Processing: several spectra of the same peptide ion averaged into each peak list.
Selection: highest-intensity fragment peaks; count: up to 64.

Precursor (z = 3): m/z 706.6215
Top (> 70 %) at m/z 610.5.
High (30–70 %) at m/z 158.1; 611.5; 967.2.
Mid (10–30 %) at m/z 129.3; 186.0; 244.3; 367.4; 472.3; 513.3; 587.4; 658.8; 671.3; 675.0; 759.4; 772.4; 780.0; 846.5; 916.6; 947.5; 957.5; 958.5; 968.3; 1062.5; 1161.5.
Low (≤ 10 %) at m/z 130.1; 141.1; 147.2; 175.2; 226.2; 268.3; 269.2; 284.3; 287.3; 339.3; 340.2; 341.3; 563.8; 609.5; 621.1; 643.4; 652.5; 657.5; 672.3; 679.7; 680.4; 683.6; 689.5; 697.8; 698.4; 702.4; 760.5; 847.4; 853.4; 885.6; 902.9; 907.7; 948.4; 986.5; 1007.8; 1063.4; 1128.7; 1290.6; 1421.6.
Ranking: {"NATSADHMEVDTSGDDMGHK": 0.99}
Molecular formula: C82H128N26O36S2; Matched intensity: 41%; Bond coverage: 15 of 19; Order not fixed by the main ion series: N1-A2, S4-D6, M17-G18
Matched peaks: 147.2 y1, 284.3 y2, 472.3 y4, 587.4 y5, 702.4 y6, 759.4 y7, 846.5 y8, 947.5 y9, 1062.5 y10, 1161.5 y11, 1290.6 y12, 1421.6 y13, 780.0 y14²⁺, 916.6 y17²⁺, 967.2 y18²⁺, 186.0 b2, 287.3 b3, 957.5 b9, 986.5 b19²⁺, 907.7 y17-H2O²⁺, 158.1 a2, 760.5 y7+i, 847.4 y8+i, 948.4 y9+i, 1063.4 y10+i

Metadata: Sample: Zea mays. Fragmentation method: HCD. Fragment tolerance: 0.5 m/z.